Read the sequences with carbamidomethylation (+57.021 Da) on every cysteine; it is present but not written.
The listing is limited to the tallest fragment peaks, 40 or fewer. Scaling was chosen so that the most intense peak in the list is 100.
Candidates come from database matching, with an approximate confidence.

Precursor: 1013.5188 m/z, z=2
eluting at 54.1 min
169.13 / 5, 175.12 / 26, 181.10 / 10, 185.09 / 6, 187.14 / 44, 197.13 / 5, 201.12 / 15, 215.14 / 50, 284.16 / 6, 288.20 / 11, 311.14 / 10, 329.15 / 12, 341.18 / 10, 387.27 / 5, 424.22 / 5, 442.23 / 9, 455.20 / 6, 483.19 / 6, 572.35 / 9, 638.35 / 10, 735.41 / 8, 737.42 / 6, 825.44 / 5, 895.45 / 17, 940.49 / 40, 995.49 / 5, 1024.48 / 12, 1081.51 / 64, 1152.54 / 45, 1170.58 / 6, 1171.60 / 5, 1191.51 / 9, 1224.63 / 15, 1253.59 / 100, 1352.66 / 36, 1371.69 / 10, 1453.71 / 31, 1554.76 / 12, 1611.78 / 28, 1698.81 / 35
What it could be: {"TLLSGTTVTAGECYGQVLR": 0.99}
Formula: C86H144N24O30S; Theoretical neutral mass: 2025.0201 Da; Mass error: +1.5 ppm; Matched intensity: 74%; Bond coverage: 16 of 18; Measured neutral mass: 2025.023 Da
Assigned peaks: y1 (175.12), a2 (187.14), b2-H2O (197.13), internal LS (201.12), b2 (215.14), y2 (288.20), y3 (387.27), y5 (572.35), y6 (735.41), y7 (895.45), y8 (1024.48), y9 (1081.51), y10 (1152.54), y11 (1253.59), y12 (1352.66), y13 (1453.71), y14 (1554.76), y15 (1611.78), y16 (1698.81)

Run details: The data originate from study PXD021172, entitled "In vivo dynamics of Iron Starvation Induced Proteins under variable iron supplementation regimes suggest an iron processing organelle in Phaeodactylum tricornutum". The sample comes from Phaeodactylum tricornutum. Experimental condition: material: cells. The protein sample was treated with trypsin for digestion. Run on Q Exactive Plus.